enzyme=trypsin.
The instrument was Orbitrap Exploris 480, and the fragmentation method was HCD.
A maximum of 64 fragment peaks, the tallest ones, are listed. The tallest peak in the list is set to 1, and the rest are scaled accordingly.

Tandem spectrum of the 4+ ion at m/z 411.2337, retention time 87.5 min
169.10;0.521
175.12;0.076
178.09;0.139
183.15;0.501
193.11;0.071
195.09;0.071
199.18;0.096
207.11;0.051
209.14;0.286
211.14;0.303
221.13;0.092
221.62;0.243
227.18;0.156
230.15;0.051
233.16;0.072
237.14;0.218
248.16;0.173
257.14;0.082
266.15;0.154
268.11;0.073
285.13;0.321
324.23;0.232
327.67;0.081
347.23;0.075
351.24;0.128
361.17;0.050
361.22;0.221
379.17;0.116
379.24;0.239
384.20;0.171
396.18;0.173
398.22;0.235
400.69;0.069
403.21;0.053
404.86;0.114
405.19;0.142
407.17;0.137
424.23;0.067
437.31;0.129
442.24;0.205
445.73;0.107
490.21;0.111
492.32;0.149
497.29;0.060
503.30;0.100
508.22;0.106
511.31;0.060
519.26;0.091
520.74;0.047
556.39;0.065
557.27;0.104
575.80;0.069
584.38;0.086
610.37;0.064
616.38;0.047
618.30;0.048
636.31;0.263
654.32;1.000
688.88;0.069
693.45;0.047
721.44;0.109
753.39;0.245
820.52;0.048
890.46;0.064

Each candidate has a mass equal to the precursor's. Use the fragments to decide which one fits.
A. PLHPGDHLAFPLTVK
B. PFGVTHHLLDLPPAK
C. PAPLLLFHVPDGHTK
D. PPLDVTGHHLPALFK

Answer: C
Per candidate, the matched b and y ions number 2 for A, 0 for B, 18 for C and 0 for D.

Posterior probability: 99%
Identified fragments:
- b2, 169.10
- int PL-CO, 183.15
- y3++, 193.11
- int GH, 195.09
- int LL-CO, 199.18
- int HV-CO, 209.14
- int PL, 211.14
- y4++, 221.62
- int LL, 227.18
- y2-H2O, 230.15
- int HV, 237.14
- y2, 248.16
- int FH-CO, 257.14
- b3, 266.15
- int FH, 285.13
- int PLL, 324.23
- y6++, 327.67
- a4, 351.24
- b4-H2O, 361.22
- b4, 379.24
- y10+++, 384.20
- int LFH, 398.22
- int PDGH, 407.17
- y4-H2O, 424.23
- int PLLL, 437.31
- y4, 442.24
- y8++, 445.73
- b5, 492.32
- int LFHV, 497.29
- int PDGHT, 508.22
- int LLFH, 511.31
- y9++, 519.26
- y5, 557.27
- y10++, 575.80
- int PLLLF, 584.38
- y6-H2O, 636.31
- y6, 654.32
- y12++, 688.88
- int PLLLFH, 721.44
- y7, 753.39
- y8, 890.46